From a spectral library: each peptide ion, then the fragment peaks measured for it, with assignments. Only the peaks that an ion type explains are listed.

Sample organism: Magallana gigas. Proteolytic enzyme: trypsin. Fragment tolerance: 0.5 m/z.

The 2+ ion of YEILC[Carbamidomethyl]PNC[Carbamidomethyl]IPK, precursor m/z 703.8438
244.23   0.097 [y2]
265.17   0.109 [a2]
293.19   0.266 [b2]
406.22   0.309 [b3]
444.92   0.097 [y7++]
491.26   0.113 [a4]
519.26   0.173 [b4]
679.29   0.385 [b5]
680.16   0.137 [b5 13C]
694.82   0.200 [parent-H2O++]
728.39   1.000 [y6]
729.35   0.220 [y6 13C]
888.41   0.970 [y7]
889.38   0.298 [y7 13C]
1001.43   0.416 [y8]
1002.43   0.158 [y8 13C]
1114.50   0.197 [y9]
1163.47   0.196 [b9]
1164.46   0.106 [b9 13C]
Confidence in the match: firm

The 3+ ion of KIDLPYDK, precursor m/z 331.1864
136.16   0.028 [imm Y]
147.13   0.122 [y1]
242.19   0.027 [b2]
261.78   1.000 [y4++]
284.31   0.098 [b5++]
425.29   0.514 [y3]
426.28   0.064 [y3 13C]
470.34   0.637 [b4]
471.30   0.092 [b4 13C]
522.26   0.406 [y4]
523.26   0.063 [y4 13C]
567.37   0.043 [b5]
Confidence in the match: firm